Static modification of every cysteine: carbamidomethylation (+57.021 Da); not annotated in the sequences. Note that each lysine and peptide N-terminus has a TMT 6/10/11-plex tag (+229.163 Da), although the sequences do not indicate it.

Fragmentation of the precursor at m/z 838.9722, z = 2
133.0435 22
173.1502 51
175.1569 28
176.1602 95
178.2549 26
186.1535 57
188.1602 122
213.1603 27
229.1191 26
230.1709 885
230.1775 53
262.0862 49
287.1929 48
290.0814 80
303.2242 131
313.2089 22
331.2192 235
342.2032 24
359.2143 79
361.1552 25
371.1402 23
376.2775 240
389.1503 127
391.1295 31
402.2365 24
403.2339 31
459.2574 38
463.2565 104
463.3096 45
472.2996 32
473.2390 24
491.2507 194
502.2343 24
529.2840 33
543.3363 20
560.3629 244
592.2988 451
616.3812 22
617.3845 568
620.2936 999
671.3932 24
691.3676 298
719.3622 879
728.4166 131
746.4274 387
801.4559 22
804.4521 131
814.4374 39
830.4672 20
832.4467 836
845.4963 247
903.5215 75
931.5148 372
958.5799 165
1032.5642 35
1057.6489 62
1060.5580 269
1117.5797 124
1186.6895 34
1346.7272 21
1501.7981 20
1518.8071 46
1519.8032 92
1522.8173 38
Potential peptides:
- TCEVLVEGPSK: very strong
Modifications: only the fixed ones
Theoretical neutral mass: 1675.9221 Da
Intensity explained: 89%
What each peak is: 133.0435 [C(cam) immonium] | 213.1603 [int VL] | 229.1191 [int EV] | 230.1709 [intact tag] | 262.0862 [int CE-28] | 290.0814 [int CE] | 303.2242 [a1] | 331.2192 [b1] | 342.2032 [int EVL] | 371.1402 [int CEV-18] | 376.2775 [y1] | 389.1503 [int CEV] | 463.2565 [a2] | 463.3096 [y2] | 473.2390 [b2-18] | 491.2507 [b2] | 502.2343 [int CEVL] | 543.3363 [y3-17] | 560.3629 [y3] | 592.2988 [a3] | 617.3845 [y4] | 620.2936 [b3] | 691.3676 [a4] | 719.3622 [b4] | 728.4166 [y5-18] | 746.4274 [y5] | 804.4521 [a5] | 814.4374 [b5-18] | 832.4467 [b5] | 845.4963 [y6] | 903.5215 [a6] | 931.5148 [b6] | 958.5799 [y7] | 1032.5642 [a7] | 1057.6489 [y8] | 1060.5580 [b7] | 1117.5797 [b8] | 1186.6895 [y9] | 1346.7272 [y10]

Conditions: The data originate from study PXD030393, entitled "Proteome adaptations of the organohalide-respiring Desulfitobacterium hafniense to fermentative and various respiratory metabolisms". The sample material stems from Desulfitobacterium hafniense DCB-2. Experimental condition: strain: DCB-2; material: cells; extract: OFF-Gel peptide fraction; fraction: 02. Digestion enzyme: trypsin. Tandem mass spectra were obtained on Orbitrap Fusion Lumos by means of HCD fragmentation.